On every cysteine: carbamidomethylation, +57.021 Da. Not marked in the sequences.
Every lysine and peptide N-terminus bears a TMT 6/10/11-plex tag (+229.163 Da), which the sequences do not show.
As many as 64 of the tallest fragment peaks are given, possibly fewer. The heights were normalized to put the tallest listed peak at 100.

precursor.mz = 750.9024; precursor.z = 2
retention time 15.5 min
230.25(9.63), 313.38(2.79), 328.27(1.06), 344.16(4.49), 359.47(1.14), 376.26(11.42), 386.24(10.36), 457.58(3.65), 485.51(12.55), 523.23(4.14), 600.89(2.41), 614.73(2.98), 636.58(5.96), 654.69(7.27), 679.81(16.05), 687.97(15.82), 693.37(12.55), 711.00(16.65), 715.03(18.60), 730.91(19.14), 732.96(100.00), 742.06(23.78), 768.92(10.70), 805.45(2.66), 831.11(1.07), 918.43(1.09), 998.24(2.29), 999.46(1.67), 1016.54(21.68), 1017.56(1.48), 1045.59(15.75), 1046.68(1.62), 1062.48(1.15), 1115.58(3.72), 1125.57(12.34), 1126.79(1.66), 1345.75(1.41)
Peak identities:
376.26: y1 +K
805.45: y4 +AY[Phospho]D
1016.54: y6 +PN
1115.58: y7 +V
386.24: b1 +R
485.51: b2 +V
1125.57: b7
457.58: a2
742.06: parent-18^2
1017.56: y6 iso1
Putative IDs: {"RVPNAY[Phospho]DK": "99%"}
Elemental formula: C58[13C]8H108N15[15N]2O20P; Theoretical neutral mass: 1499.7903 Da; Error: -0.1 ppm; Bonds covered: 4 of 7; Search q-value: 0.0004; Protein: Adapter molecule crk (CRK, P46108); Precursor neutral mass: 1499.790 Da; Stretches of unproven order: P3-N4, A5-D7

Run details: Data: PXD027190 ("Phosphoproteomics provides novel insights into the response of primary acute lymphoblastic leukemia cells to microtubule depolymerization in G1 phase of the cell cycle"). The sample was obtained from Homo sapiens. Recorded for this sample: strain: ALL-5 primary acute lymphoblastic leukemia cells; material: cells (G1 phase, elutriated); health: acute lymphoblastic leukemia; medium: Iscove's Modified Dulbecco's Medium with supplements; extract: phosphopeptide enriched (TiO2 and Fe-NTA). The proteins had been digested by trypsin. Instrument = Orbitrap Fusion Lumos. MS2 resolution: low (0.5 m/z tolerance).